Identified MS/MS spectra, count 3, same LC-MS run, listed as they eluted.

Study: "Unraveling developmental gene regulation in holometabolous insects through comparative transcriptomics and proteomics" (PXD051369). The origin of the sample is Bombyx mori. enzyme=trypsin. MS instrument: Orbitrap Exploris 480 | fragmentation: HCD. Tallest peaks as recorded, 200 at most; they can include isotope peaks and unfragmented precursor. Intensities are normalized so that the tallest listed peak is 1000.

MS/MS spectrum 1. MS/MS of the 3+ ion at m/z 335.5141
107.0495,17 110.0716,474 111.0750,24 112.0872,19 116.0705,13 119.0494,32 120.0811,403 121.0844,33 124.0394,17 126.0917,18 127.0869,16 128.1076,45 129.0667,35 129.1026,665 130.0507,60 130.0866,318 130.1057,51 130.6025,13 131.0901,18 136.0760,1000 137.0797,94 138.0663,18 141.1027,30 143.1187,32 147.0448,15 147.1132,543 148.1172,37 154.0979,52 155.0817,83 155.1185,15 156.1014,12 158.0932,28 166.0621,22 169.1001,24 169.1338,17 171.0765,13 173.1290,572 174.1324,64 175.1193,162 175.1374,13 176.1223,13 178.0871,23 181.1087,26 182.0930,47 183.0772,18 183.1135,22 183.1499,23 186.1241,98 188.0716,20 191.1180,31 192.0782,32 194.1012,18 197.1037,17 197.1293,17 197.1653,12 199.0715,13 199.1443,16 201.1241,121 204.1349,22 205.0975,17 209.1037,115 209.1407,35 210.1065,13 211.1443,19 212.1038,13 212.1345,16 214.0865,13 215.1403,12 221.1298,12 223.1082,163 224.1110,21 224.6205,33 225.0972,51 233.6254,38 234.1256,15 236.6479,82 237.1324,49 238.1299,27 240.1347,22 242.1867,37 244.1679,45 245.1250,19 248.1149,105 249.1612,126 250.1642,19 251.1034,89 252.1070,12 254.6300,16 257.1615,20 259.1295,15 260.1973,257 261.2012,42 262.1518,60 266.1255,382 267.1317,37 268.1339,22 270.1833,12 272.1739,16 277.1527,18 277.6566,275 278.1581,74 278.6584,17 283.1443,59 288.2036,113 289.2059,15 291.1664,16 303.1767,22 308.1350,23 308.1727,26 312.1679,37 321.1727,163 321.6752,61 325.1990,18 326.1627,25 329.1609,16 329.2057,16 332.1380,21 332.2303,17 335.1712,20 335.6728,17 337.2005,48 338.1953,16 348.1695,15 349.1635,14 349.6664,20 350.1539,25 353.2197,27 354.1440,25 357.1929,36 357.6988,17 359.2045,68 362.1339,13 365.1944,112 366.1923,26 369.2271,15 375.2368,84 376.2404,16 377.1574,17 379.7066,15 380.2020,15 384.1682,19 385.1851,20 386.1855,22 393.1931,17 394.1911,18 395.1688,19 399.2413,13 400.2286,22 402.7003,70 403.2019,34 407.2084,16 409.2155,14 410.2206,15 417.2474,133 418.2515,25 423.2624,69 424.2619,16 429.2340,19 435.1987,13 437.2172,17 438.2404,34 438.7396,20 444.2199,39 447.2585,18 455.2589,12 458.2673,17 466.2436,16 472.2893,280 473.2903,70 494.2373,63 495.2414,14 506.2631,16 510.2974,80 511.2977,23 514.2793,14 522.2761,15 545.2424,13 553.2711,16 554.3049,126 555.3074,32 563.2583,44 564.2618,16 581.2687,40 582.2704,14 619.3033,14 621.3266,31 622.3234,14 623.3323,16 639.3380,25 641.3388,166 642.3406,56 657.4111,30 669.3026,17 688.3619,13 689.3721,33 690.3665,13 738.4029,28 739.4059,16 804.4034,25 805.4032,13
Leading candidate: GAHVESYIK picked at isotope +1
Estimated confidence: 99%
Mods: none | Matched intensity: 43% | From protein: N-acetylglucosamine-6-phosphate deacetylase (A0A8R2AIC6)
Peak labels: 110.07 (Imm-H) | 111.08 (Imm-H isotope) | 129.07 (b2) | 129.10 (y1-H2O) | 130.09 (y1-NH3) | 130.11 (y1-H2O isotope) | 130.60 (y2 2+) | 131.09 (y1-NH3 isotope) | 136.08 (Imm-Y) | 137.08 (Imm-Y isotope) | 147.11 (y1) | 148.12 (y1 isotope) | 212.13 (y3 2+) | 238.13 (a3) | 242.19 (y2-H2O) | 248.11 (b3-H2O) | 260.20 (y2) | 261.20 (y2 isotope) | 266.13 (b3) | 267.13 (b3 isotope) | 308.17 (internal-AHV) | 337.20 (a4) | 365.19 (b4) | 423.26 (y3) | 424.26 (y3 isotope) | 429.23 (y7-H2O 2+) | 437.22 (internal-AHVE) | 438.24 (y7 2+) | 438.74 (y7 2+ isotope) | 466.24 (a5) | 494.24 (b5) | 495.24 (b5 isotope) | 510.30 (y4) | 511.30 (y4 isotope) | 553.27 (a6) | 563.26 (b6-H2O) | 564.26 (b6-H2O isotope) | 581.27 (b6) | 582.27 (b6 isotope) | 621.33 (y5-H2O) | 639.34 (y5) | 738.40 (y6) | 739.41 (y6 isotope)

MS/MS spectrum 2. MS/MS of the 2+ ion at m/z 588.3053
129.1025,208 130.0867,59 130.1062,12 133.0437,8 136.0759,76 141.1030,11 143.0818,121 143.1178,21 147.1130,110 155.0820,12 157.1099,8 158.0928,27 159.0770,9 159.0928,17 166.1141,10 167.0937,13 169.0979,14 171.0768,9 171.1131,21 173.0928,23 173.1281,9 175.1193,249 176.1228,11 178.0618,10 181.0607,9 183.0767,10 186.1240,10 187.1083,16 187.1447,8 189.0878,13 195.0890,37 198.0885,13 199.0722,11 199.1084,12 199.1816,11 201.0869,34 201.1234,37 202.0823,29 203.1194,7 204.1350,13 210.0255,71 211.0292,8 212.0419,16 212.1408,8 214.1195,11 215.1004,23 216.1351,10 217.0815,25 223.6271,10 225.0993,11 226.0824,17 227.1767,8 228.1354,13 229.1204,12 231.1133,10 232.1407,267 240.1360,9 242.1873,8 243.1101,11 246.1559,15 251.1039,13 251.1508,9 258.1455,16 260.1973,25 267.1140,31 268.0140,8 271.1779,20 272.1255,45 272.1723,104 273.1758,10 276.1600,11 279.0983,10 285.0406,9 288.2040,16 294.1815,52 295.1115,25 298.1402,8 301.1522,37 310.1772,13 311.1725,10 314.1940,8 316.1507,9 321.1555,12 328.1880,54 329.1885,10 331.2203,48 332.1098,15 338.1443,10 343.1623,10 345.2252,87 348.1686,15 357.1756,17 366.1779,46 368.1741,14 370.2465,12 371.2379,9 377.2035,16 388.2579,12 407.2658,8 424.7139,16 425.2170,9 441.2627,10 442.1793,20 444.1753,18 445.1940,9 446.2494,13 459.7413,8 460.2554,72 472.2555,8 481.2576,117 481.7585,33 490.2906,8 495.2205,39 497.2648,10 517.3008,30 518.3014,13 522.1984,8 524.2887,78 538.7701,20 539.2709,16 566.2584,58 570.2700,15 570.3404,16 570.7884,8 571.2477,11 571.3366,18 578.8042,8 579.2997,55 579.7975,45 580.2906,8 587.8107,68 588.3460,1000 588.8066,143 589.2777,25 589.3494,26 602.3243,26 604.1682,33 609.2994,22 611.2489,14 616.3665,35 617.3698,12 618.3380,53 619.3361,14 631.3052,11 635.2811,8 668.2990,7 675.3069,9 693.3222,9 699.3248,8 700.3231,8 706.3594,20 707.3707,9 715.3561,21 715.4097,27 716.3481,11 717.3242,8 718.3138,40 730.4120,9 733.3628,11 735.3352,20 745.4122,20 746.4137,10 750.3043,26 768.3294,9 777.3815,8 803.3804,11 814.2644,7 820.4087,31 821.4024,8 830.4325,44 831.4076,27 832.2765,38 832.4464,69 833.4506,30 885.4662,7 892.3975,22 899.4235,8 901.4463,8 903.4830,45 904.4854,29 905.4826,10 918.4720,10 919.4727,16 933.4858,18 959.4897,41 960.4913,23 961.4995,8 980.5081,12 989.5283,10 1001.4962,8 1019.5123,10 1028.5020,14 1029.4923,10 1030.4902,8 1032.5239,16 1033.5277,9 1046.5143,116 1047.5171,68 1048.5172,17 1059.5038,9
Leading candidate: AAEASEVEQIK picked at isotope +1
Estimated confidence: 99%
Mods: none | Matched intensity: 16% | From protein: Hemolin (A0A8R2M820)
Peak labels: 129.10 (y1-H2O) | 130.09 (y1-NH3) | 130.11 (y1-H2O isotope) | 143.08 (b2) | 147.11 (y1) | 242.19 (y2-H2O) | 260.20 (y2) | 272.13 (b3) | 343.16 (b4) | 370.25 (y3-H2O) | 388.26 (y3) | 517.30 (y4) | 518.30 (y4 isotope) | 578.80 (precursor-H2O 2+) | 616.37 (y5) | 617.37 (y5 isotope) | 745.41 (y6) | 746.41 (y6 isotope) | 832.45 (y7) | 833.45 (y7 isotope) | 885.47 (y8-H2O) | 903.48 (y8) | 904.49 (y8 isotope) | 905.48 (y8 2nd isotope) | 1028.50 (b10) | 1032.52 (y9) | 1033.53 (y9 isotope)

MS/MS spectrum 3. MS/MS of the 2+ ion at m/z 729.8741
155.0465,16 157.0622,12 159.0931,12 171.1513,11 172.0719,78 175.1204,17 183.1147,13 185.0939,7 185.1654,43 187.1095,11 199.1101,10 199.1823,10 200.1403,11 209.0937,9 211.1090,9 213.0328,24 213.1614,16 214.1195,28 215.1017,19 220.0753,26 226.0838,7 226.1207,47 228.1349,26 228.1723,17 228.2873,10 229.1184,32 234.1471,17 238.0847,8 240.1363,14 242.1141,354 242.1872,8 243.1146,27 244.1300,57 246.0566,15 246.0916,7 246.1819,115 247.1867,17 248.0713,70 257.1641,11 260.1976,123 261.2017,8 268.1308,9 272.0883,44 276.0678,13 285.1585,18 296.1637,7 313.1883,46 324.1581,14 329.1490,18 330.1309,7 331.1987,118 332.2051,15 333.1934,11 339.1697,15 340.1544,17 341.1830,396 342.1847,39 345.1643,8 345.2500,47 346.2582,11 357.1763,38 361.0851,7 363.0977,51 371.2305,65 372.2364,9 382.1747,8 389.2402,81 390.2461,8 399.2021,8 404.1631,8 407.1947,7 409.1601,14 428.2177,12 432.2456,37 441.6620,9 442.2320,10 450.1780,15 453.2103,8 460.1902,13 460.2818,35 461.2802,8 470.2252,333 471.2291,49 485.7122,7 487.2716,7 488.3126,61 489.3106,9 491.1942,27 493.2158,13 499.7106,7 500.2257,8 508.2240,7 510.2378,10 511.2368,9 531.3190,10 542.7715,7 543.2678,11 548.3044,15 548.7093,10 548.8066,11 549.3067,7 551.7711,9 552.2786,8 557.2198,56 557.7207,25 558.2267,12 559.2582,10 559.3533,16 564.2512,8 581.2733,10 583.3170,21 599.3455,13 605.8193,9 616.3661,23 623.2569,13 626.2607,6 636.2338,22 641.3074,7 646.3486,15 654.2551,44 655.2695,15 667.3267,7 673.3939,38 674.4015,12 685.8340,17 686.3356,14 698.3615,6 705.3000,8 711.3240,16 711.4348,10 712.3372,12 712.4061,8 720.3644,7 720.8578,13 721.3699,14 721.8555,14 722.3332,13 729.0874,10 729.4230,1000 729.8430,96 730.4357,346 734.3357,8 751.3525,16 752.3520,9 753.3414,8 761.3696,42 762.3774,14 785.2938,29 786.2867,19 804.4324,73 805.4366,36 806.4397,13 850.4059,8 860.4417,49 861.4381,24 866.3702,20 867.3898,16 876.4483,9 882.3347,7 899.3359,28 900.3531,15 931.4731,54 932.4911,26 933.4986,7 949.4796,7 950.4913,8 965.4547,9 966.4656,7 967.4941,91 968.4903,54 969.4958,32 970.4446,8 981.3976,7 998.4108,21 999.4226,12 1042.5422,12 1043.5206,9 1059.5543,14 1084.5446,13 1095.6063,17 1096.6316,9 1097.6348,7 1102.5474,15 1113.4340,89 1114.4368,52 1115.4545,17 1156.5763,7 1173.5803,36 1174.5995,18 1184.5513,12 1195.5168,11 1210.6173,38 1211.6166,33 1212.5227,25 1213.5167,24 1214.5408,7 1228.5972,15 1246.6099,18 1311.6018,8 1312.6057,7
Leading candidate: GNINQAVDDVTPSK picked at isotope +1
Estimated confidence: 90%
Mods: none | Matched intensity: 11%
Peak labels: 155.05 (b2-NH3) | 172.07 (b2) | 234.15 (y2) | 257.16 (a3) | 268.13 (b3-NH3) | 285.16 (b3) | 313.19 (y3-H2O) | 331.20 (y3) | 332.21 (y3 isotope) | 382.17 (b4-NH3) | 399.20 (b4) | 432.25 (y4) | 510.24 (b5-NH3) | 511.24 (b5-NH3 isotope) | 531.32 (y5) | 581.27 (b6-NH3) | 646.35 (y6) | 720.36 (precursor-H2O 2+) | 720.86 (precursor-NH3 2+) | 761.37 (y7) | 762.38 (y7 isotope) | 860.44 (y8) | 861.44 (y8 isotope) | 931.47 (y9) | 1059.55 (y10) | 1173.58 (y11) | 1311.60 (b13) | 1312.61 (b13 isotope)